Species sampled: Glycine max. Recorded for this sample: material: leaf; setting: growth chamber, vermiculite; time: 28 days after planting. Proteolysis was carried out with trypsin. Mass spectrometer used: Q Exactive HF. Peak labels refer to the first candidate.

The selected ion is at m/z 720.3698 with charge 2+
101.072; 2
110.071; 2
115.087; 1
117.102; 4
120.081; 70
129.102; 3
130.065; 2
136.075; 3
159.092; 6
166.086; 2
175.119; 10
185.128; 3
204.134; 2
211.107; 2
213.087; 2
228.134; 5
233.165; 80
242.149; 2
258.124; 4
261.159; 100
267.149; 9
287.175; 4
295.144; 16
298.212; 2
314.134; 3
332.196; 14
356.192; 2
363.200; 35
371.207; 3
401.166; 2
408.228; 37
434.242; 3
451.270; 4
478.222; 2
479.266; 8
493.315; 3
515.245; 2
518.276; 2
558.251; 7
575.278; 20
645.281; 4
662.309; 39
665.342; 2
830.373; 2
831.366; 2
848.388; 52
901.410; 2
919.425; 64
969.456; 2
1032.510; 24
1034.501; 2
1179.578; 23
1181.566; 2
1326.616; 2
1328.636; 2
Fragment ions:
120.081 immonium F
159.092 immonium W
175.119 y_1
185.128 int. IA
213.087 int. PD
233.165 a_2
258.124 int. AW
261.159 b_2
267.149 int. FF-CO
295.144 int. FF
314.134 int. PDT
332.196 int. FIA
363.200 y_3
371.207 int. IAW
401.166 int. SPDT
408.228 b_3
478.222 y_4
479.266 int. FFIA
518.276 int. FIAW
558.251 y_5-NH3
575.278 y_5
645.281 y_6-NH3
662.309 y_6
830.373 y_7-H2O
831.366 y_7-NH3
848.388 y_7
901.410 y_8-H2O
919.425 y_8
1032.510 y_9
1179.578 y_10
Putative peptide: IFFIAWSPDTSR
ID confidence: 99%
Formula: C69H98N16O18
Error: +0.4 ppm
Share of listed intensity explained: 91%
Bonds covered: 9 of 11
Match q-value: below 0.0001
Stretches of unproven order: I1-F2, T10-S11